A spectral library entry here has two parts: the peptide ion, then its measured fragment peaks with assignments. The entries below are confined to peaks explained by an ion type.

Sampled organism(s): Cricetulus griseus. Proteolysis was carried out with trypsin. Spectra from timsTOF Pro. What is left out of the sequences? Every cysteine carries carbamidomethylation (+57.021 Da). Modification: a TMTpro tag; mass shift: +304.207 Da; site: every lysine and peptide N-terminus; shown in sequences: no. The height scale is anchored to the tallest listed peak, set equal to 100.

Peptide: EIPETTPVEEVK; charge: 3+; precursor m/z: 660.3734
[102.055, 7%] imm E
[434.259, 53%] b1
[451.322, 56%] y1
[519.347, 8%] a2
[547.340, 100%] b2
[550.387, 18%] y2
[679.429, 28%] y3
[773.438, 34%] b4
[808.481, 38%] y4
[846.490, 11%] a5
[874.481, 15%] b5
[957.526, 20%] b6-18
[975.526, 20%] b6
[1004.610, 14%] y6
Probability correct: 99%

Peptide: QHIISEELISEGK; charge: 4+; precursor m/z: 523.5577
[110.073, 100%] imm H
[342.214, 5%] b3(2+)
[405.278, 9%] a1
[433.272, 33%] b1
[451.322, 13%] y1
[508.338, 27%] y2
[542.333, 10%] a2
[570.331, 65%] b2
[724.414, 8%] y4
[994.572, 10%] b6-18
Probability correct: 90%